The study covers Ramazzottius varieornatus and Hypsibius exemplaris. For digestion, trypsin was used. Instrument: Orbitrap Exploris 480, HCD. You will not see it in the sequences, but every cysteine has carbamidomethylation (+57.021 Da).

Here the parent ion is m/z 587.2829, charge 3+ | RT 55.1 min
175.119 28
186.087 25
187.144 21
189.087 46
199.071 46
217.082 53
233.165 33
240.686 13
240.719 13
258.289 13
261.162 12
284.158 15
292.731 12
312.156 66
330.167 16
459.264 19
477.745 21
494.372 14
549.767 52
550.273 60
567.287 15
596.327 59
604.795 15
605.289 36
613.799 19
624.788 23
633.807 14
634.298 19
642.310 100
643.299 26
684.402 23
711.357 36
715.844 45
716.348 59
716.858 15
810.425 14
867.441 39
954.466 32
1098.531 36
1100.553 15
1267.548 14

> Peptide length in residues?
Number of residues: 17.

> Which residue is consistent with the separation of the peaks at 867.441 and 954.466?
Between the peaks lies a gap of 87.025, matching serine (S), for which the residue mass is 87.032.

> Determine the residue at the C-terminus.
The residue is arginine (R).

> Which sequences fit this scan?
DTLFGQGSSGVDHGQVR
Probability: 0.99

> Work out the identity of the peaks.
642.310 is y13^2, 312.156 is b3-H2O, 550.273 is y11^2 isotope, 596.327 is y5, 716.348 is y14^2 isotope, 217.082 is b2, 549.767 is y11^2, 189.087 is a2, 199.071 is b2-H2O, 715.844 is y14^2, 867.441 is y8, 605.289 is y12-NH3^2, 1098.531 is y11, 711.357 is y6, 233.165 is int LF-CO, 954.466 is y9, 175.119 is y1, 186.087 is int GQ, 477.745 is y9^2, 459.264 is y4, 613.799 is y12^2, 330.167 is b3, 604.795 is y12-H2O^2, 810.425 is y7, 261.162 is int LF

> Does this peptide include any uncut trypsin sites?
No.

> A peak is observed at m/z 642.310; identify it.
The annotation at m/z 642.310 is y13^2, which stands for the last 13 residues (GQGSSGVDHGQVR), charge 2+.

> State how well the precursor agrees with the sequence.
Against the calculated m/z of 587.2835, the error is -0.9 ppm.

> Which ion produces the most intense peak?
It is y13^2 at m/z 642.310: the last 13 residues (GQGSSGVDHGQVR), charge 2+.